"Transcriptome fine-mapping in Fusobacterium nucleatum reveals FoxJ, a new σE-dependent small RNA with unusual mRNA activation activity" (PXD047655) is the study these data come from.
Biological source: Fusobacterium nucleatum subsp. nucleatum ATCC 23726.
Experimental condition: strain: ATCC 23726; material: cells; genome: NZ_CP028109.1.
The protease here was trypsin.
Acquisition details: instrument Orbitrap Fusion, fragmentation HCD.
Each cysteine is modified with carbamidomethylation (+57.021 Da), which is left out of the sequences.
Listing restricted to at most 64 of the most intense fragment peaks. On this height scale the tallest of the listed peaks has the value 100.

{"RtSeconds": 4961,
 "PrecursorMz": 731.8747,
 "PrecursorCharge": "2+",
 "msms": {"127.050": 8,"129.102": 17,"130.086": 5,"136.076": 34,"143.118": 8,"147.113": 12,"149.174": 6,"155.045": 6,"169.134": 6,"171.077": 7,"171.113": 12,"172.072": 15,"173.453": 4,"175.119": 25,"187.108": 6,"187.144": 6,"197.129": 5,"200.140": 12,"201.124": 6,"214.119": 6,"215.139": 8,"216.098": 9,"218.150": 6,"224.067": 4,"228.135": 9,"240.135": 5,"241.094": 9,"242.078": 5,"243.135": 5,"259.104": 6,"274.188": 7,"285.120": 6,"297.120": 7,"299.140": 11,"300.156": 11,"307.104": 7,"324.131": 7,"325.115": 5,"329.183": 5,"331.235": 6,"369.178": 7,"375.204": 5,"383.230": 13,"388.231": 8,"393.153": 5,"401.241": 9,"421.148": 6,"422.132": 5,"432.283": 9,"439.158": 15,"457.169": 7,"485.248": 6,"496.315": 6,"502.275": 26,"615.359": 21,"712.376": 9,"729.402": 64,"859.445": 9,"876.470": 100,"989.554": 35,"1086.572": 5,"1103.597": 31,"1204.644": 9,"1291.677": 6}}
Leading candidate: GNSTNLFNLNNVR
Probability: 99%
Mods: none
Formula: C61H99N21O21
Cleavages seen: 11 of 12
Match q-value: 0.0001
Observed mass: 1461.735 Da
Peaks accounted for: b2-NH3 (155.045); b2 (172.072); y1 (175.119); NL-CO internal (200.140); NV internal (214.119); TN internal (216.098); NL internal (228.135); b3-H2O (241.094); b3-NH3 (242.078); b3 (259.104); y2 (274.188); TNL internal (329.183); NLF internal (375.204); y3 (388.231); b5-NH3 (457.169); y4-NH3 (485.248); y4 (502.275); y5 (615.359); y6-NH3 (712.376); y6 (729.402); y7-NH3 (859.445); y7 (876.470); y8 (989.554); y9-NH3 (1086.572); y9 (1103.597); y10 (1204.644); y11 (1291.677)